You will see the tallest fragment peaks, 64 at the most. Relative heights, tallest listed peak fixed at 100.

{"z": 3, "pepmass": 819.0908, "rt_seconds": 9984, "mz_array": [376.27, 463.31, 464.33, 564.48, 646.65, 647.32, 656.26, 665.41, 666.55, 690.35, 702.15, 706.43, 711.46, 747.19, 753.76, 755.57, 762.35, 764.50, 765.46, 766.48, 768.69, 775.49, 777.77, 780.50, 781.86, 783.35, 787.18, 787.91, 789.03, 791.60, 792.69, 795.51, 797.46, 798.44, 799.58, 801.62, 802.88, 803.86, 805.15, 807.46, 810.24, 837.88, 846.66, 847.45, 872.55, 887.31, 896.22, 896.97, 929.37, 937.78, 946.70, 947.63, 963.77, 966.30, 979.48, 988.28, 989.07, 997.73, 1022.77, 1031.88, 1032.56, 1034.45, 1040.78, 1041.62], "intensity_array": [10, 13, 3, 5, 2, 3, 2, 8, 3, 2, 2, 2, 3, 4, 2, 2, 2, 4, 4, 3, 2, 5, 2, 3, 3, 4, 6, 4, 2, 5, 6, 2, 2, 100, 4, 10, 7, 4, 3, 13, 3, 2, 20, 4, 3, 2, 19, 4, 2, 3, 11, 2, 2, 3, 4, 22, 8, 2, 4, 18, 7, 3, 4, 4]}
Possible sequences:
  [TMT6plex]-W[Trp->Kynurenin]EAVDESELEAQAVTTSK[TMT6plex], 35%
  something else, 65%
Ions assigned:
b16-H2O^2+: 988.28
b13^2+: 846.66
b14^2+: 896.22
y2: 463.31
b15^2+: 946.70
y1: 376.27
y4: 665.41
y5: 764.50
y2 isotope: 464.33
y4 isotope: 666.55

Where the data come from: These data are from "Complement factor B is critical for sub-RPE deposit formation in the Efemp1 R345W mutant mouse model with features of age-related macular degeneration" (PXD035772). Material from Mus musculus was analysed. Digestion protease: trypsin. Tandem mass spectra were obtained on Orbitrap Fusion Lumos by means of CID fragmentation. MS2 resolution: low (0.5 m/z tolerance).